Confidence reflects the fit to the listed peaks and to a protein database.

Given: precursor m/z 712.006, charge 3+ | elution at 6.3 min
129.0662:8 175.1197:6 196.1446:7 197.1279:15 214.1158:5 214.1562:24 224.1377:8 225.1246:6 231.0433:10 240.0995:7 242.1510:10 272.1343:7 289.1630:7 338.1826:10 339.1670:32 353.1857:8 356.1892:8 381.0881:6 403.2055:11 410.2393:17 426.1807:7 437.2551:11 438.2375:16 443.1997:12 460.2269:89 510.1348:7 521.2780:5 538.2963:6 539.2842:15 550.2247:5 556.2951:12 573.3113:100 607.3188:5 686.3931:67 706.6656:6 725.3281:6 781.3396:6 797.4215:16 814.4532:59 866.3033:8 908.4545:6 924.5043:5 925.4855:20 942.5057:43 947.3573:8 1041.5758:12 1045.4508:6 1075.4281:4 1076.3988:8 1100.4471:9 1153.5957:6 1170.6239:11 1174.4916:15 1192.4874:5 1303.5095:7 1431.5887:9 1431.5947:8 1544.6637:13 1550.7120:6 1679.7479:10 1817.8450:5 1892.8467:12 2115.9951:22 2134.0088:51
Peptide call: QINVTC(+305.07)EVQQLLGNNR
Estimated probability: 0.90
Mods: glutathionylation on C6
Chemical formula: C85H144N28O32S2
Bond coverage: 13 of 15
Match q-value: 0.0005
Observed mass: 2132.996 Da
Order not shown by the fragments: Q1-I2, T5-C6
Matched peaks: 175.1197: y1+, 214.1562: a2+, 224.1377: b2-H2O+, 225.1246: b2-NH3+, 242.1510: b2+, 272.1343: y2-NH3+, 289.1630: y2+, 338.1826: b3-H2O+, 339.1670: b3-NH3+, 356.1892: b3+, 403.2055: y3+, 437.2551: b4-H2O+, 438.2375: b4-NH3+, 443.1997: y4-NH3+, 460.2269: y4+, 510.1348: internal TC(+305.07), 538.2963: b5-H2O+, 539.2842: b5-NH3+, 573.3113: y5+, 686.3931: y6+, 781.3396: y11-NH3++, 797.4215: y7-NH3+, 814.4532: y7+, 925.4855: y8-NH3+, 942.5057: y8+, 947.3573: b6-NH3+, 1041.5758: y9+, 1075.4281: b7-H2O+, 1076.3988: b7-NH3+, 1153.5957: y10-NH3+, 1170.6239: y10+, 1174.4916: b8-H2O+, 1192.4874: b8+, 1303.5095: b9-NH3+, 1431.5887: b10-NH3+, 1544.6637: b11-NH3+, 1679.7479: y12+, 1892.8467: y14+, 2134.0088: parent+

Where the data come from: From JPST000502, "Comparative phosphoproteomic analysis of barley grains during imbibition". The sample: organism: Hordeum vulgare; strain: Golden Promise; material: embryo; extract: phosphopeptide enrichment (HAMMOC, titania). The protease used was trypsin. Note that the instrument was TripleTOF 5600.